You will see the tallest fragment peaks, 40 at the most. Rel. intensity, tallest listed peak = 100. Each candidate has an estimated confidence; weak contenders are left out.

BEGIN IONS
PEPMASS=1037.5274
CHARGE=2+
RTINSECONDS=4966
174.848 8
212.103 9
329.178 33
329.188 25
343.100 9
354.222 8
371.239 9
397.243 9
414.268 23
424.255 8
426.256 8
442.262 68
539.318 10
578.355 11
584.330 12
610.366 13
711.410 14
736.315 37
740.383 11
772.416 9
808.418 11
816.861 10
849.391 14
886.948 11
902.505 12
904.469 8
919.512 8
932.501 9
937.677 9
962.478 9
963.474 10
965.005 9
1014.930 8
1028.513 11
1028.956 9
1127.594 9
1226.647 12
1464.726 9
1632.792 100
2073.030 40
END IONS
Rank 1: ASAVLPATC(+57.02)IQLLDSSNWK
ID confidence: high
Other possibilities: nothing close
Calculated monoisotopic mass: 2073.0565 Da
Precursor mass error: -7.8 ppm
Bond coverage: 8 of 18
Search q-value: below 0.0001
Taxon: Bos taurus
Measured neutral mass: 2073.040 Da
Residues whose order the peaks leave open: A1-V4, C9-Q11, D14-K19
Annotation:
ion	m/z
y14	1632.792
b5	442.262
y6	736.315
b4	329.178
a5	414.268
b8	711.410
y7	849.391
b7	610.366
prec-H2O²⁺	1028.513
y8+i	963.474
b6	539.318
b3-H2O	212.103
y12	1464.726
y8	962.478
b5-H2O	424.255

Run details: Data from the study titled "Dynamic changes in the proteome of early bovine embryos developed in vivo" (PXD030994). Sampled organism(s): Bos taurus. Sample details: strain: Holstein (donor dams); material: pooled embryos; setting: developed in vivo; time: blastocyst. The protease used was trypsin. Spectra from timsTOF Pro.